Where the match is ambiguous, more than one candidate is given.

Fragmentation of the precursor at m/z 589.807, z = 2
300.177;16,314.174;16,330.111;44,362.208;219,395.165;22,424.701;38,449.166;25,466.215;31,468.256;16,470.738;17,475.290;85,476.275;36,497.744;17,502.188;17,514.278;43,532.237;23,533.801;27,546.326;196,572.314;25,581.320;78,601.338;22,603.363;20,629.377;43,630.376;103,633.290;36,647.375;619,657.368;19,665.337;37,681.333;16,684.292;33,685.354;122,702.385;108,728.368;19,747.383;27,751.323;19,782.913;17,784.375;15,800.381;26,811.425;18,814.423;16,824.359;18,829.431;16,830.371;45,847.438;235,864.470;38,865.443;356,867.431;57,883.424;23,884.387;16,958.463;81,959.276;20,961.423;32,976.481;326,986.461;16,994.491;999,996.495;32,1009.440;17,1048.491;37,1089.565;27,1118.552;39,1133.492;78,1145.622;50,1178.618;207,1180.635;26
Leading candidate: AIEW[+31.9898]TAISQK, probability 0.90
Modifications: dioxidation on W4 | Molecular formula: C52H83N13O18 | Calculated mass: 1177.5979 Da | Intensity explained: 62% | Backbone bonds with an ion: 6 of 9 | Protein: ATP synthase subunit d (AM587_10013857, A0A0W8C9J6) | Residues: 17-26 | Precursor neutral mass: 1177.599 Da
Identified fragments:
b(3): 314.174
y(3): 362.208
internal EW[+31.9898]T: 449.166
y(4): 475.290
y(8)^2+: 497.744
b(4): 532.237
y(5): 546.326
b(5): 633.290
y(6): 647.375
y(7)-18: 847.438
y(7): 865.443
y(8)-18: 976.481
y(8): 994.491
y(9)-18: 1089.565

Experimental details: Sample species: Phytophthora nicotianae. Sample details: material: zoospore flagella membrane fraction; time: zoospore stage; medium: V8 liquid medium, then 2% water agar for 7 days, zoospores released in water; extract: membrane-enriched (Mem-PER), SDS-PAGE gel band in-gel tryptic digest. Proteolysis: trypsin. Which instrument? timsTOF Pro.